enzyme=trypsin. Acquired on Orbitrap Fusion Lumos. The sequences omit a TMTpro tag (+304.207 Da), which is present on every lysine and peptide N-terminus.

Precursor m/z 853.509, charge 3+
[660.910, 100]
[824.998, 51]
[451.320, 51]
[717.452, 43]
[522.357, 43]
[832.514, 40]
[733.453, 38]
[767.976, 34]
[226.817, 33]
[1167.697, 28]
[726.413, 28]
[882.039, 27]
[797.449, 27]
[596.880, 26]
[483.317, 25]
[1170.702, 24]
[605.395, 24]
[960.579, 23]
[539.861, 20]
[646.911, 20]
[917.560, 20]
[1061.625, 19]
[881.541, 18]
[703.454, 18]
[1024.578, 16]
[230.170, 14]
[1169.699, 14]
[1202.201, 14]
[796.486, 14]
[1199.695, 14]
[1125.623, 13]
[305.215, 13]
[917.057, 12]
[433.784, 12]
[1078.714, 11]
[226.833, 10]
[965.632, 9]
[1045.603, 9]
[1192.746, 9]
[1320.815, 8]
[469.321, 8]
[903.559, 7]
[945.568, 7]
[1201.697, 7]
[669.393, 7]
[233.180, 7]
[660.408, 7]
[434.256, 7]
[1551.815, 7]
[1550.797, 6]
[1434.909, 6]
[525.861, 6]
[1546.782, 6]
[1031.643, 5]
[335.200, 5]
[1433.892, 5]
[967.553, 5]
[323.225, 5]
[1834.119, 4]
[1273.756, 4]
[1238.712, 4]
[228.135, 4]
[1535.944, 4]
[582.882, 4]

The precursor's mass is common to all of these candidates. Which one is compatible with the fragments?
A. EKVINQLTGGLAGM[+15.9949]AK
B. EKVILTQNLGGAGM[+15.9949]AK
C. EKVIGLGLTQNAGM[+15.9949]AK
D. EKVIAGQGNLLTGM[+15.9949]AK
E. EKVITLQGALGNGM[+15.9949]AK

A, namely EKVINQLTGGLAGM[+15.9949]AK. The number of matched b and y ions is 28 for A, 17 for B, 15 for C, 14 for D and 14 for E.

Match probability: 0.99
Peak assignments: 228.135 -> int. IN; 305.215 -> intact tag; 335.200 -> y_3²⁺; 433.784 -> b_2²⁺; 434.256 -> b_1; 451.320 -> y_1; 483.317 -> b_3²⁺; 522.357 -> y_2; 539.861 -> b_4²⁺; 596.880 -> b_5²⁺; 605.395 -> y_3-CH4SO; 660.910 -> b_6²⁺; 669.393 -> y_3; 717.452 -> b_7²⁺; 726.413 -> y_4; 733.453 -> y_5-CH4SO; 767.976 -> b_8²⁺; 796.486 -> b_9²⁺; 797.449 -> y_5; 824.998 -> b_10²⁺; 881.541 -> b_11²⁺; 882.039 -> b_11²⁺ iso1; 903.559 -> y_7-CH4SO; 917.057 -> b_12²⁺; 917.560 -> b_12²⁺ iso1; 945.568 -> b_13²⁺; 960.579 -> y_8-CH4SO; 965.632 -> b_3; 967.553 -> y_7; 1024.578 -> y_8; 1045.603 -> b_15-H2O²⁺; 1061.625 -> y_9-CH4SO; 1078.714 -> b_4; 1125.623 -> y_9; 1192.746 -> b_5; 1238.712 -> y_10; 1320.815 -> b_6; 1433.892 -> b_7